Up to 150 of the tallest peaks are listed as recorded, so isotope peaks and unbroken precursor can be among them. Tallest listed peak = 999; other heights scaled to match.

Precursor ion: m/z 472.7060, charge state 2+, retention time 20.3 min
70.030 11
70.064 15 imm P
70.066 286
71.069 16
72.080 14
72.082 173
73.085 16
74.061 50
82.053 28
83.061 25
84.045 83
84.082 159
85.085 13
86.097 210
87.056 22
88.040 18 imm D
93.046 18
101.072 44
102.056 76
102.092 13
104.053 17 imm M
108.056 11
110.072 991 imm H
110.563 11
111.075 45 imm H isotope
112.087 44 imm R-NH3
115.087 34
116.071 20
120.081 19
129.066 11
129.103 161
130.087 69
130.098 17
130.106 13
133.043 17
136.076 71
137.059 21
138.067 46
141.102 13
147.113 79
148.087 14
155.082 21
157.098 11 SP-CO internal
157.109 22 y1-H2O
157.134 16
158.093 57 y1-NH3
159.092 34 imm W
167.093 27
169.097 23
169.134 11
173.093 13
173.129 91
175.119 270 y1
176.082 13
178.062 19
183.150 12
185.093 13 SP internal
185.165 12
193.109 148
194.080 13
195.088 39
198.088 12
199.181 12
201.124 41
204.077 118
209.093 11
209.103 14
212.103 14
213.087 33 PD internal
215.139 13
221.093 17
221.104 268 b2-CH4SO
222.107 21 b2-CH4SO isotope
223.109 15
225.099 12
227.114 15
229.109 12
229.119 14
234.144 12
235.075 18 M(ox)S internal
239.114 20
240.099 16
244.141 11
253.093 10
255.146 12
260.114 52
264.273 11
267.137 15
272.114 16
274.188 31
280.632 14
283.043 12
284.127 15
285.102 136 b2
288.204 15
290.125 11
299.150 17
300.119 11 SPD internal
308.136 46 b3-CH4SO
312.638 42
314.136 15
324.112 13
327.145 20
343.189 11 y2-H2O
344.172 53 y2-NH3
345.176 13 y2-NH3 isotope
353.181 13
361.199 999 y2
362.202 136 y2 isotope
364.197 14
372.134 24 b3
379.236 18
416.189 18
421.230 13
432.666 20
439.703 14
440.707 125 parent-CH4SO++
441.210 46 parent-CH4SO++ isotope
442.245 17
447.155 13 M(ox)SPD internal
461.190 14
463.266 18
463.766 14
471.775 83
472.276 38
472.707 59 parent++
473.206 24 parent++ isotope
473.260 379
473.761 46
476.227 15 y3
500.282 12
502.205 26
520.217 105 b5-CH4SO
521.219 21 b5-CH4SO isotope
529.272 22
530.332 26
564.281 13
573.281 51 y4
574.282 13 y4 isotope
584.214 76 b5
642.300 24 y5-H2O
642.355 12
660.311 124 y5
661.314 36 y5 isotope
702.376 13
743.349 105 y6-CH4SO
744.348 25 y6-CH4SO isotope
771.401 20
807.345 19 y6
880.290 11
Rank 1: HM(ox)SPDWR, 0.99
Mods: oxidation on M2
Elemental formula: C40H57N13O12S
Precursor error: +0.4 ppm
Explained intensity: 52%
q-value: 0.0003
Protein: Uncharacterized protein (A0A671Y5V6)
Location: 83-89
Observed mass: 943.397 Da
Stretches of unproven order: none

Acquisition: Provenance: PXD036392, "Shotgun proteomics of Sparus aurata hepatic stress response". The sample is from Sparus aurata. Sample conditions: material: liver; trial: net handling; time: 45 days. Proteolysis: trypsin. Instrument = Q Exactive.